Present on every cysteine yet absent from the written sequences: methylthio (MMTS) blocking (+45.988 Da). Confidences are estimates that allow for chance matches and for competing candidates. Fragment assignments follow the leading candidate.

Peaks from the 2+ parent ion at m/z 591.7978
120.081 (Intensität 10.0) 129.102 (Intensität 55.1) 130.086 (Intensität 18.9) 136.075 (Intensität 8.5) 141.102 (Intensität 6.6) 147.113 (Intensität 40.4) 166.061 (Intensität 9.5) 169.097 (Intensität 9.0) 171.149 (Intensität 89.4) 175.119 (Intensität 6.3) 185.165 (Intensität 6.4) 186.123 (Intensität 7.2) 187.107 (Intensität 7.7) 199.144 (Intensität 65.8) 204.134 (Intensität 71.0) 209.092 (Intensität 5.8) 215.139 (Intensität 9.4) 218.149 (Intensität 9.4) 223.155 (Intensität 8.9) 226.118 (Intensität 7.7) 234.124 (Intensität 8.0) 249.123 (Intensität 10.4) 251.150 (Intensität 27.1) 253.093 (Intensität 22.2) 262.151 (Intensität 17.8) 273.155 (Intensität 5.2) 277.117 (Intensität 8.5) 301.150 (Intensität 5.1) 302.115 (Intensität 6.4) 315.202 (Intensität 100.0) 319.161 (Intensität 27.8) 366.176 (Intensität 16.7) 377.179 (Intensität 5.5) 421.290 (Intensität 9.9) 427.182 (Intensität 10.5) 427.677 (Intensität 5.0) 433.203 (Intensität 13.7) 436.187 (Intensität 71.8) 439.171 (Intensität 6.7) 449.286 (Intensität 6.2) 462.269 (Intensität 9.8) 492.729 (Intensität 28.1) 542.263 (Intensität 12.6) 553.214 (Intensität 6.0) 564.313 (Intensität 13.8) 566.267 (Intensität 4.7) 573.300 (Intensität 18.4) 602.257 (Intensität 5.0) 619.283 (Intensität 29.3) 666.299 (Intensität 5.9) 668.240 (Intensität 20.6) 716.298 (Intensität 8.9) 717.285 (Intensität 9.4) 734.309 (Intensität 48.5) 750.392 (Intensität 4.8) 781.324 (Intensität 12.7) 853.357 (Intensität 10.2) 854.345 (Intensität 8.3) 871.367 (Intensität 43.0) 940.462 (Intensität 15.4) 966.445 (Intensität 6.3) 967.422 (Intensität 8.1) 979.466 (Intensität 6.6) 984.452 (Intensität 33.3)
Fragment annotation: 129.102 = y1-H2O, 130.086 = y1-NH3, 147.113 = y1, 171.149 = a2, 186.123 = y2-H2O, 187.107 = y2-NH3, 199.144 = b2, 204.134 = y2, 223.155 = internal LH-CO, 251.150 = internal LH, 253.093 = internal HD, 301.150 = y3-H2O, 302.115 = internal DW, 319.161 = y3, 366.176 = internal LHD, 421.290 = a4, 427.182 = y7-H2O²⁺, 427.677 = y7-NH3²⁺, 433.203 = y4, 436.187 = y7²⁺, 439.171 = internal HDW, 449.286 = b4, 492.729 = y8²⁺, 542.263 = y9²⁺, 553.214 = internal HDWN, 564.313 = b5, 602.257 = y5-NH3, 619.283 = y5, 716.298 = y6-H2O, 717.285 = y6-NH3, 734.309 = y6, 750.392 = b6, 853.357 = y7-H2O, 854.345 = y7-NH3, 871.367 = y7, 966.445 = y8-H2O, 967.422 = y8-NH3, 979.466 = b8, 984.452 = y8
Match: VVLHDWNN(+0.98)GK (confidence 99%)
Modified residues: deamidation on N8 | Precursor mass error: -1.6 ppm | Matched intensity: 73% | Backbone bonds with an ion: 9 of 9 | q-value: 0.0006 | Source protein: CP-type G domain-containing protein (AXG93_4697s1010, A0A176VR49) | Protein positions: 413-422 | Organism: Marchantia polymorpha | Neutral mass: 1181.581 Da

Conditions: The sample was taken from Marchantia polymorpha. Digestion: trypsin. Recorded with HCD fragmentation (instrument: Orbitrap Exploris 480).